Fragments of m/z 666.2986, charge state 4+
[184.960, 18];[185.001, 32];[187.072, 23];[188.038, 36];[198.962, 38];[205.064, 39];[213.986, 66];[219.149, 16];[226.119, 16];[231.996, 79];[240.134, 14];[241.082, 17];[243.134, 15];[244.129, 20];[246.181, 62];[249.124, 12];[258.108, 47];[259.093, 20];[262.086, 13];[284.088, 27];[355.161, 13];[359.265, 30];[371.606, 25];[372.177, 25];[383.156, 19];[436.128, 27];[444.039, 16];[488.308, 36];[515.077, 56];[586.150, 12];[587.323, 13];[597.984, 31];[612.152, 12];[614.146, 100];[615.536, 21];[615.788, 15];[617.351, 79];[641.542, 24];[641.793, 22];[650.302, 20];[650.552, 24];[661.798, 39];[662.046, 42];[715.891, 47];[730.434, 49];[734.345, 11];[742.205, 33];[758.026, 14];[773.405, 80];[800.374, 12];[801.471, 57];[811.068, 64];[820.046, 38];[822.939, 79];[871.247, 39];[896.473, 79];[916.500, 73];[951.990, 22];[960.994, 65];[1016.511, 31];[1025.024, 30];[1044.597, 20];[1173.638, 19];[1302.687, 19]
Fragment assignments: 246.181 (y2), 359.265 (y3), 488.308 (y4), 617.351 (y5), 730.434 (y6), 801.471 (y7), 916.500 (y8), 1044.597 (y9), 1173.638 (y10), 587.323 (y10++), 1302.687 (y11), 715.891 (y12++), 773.405 (y13++), 822.939 (y14++), 896.473 (y15++), 597.984 (y15+++), 960.994 (y16++), 1025.024 (y17++), 820.046 (y21+++), 205.064 (b2), 262.086 (b3), 444.039 (b4), 515.077 (b5), 614.146 (b6), 742.205 (b7), 871.247 (b8), 951.990 (y16-H2O++), 1016.511 (y17-NH3++), 586.150 (a6), 650.302 (precursor-CH4SO++++), 661.798 (precursor-H2O++++), 662.046 (precursor-NH3++++), 187.072 (internal-DA), 241.082 (internal-EE-H2O), 243.134 (internal-IE), 244.129 (internal-DK), 258.108 (internal-QE), 259.093 (internal-EE), 372.177 (internal-IEE), 650.552 (precursor-CH4SO++++ isotope)
Putative peptide: GM[Oxidation]GEAVQEFVDKEEKDAIEELVK plus an iron(III) ion in place of three protons (+52.911 Da), site not determined (90%)
Organism: Homo sapiens

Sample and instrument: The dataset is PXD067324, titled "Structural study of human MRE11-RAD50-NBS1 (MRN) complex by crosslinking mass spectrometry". Species: Homo sapiens. Sample details: material: purified recombinant MRN complex with ATM and DNA; strain: Expi293F (expression host); treatment: BS3 crosslinking with 80 bp dsDNA, ATP and ATM; extract: in-gel trypsin digest. The proteins underwent trypsin digestion. The measurements were made on Orbitrap Exploris 480. The software merged each recognised isotope cluster into one peak at charge 1.